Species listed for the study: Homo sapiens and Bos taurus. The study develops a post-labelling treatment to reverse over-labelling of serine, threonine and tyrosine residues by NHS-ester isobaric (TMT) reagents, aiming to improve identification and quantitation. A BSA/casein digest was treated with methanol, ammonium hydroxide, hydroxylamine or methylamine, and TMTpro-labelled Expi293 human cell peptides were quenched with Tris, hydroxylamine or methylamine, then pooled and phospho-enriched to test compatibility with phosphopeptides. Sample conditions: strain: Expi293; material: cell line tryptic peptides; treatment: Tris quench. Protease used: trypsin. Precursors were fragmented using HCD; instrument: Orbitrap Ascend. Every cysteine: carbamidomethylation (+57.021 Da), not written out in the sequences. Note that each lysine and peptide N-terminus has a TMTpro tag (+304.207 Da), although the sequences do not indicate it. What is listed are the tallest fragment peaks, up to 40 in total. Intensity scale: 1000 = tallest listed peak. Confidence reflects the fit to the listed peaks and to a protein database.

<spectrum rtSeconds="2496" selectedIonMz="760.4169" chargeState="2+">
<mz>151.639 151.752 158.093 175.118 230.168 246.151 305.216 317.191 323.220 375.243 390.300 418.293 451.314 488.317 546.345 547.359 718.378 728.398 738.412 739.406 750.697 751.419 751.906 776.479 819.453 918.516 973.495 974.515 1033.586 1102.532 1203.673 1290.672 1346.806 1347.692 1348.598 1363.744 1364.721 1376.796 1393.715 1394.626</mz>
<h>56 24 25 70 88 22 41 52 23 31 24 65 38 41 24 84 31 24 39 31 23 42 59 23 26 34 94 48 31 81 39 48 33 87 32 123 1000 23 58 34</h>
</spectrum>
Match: LEGNTVGVEAAR - 0.99
Chemical formula: C58[13C]7H111N17[15N]2O22; Error: -8.8 ppm; Intensity explained: 23%; Neutral mass: 1518.819 Da
Peak identities:
175.118 y1+
246.151 y2+
317.191 y3+
973.495 y10+
1102.532 y11+
418.293 b1+
819.453 b5+
918.516 b6+
1203.673 b9+
158.093 y1-NH3+
390.300 a1+
751.419 p-H2O++
751.906 p-NH3++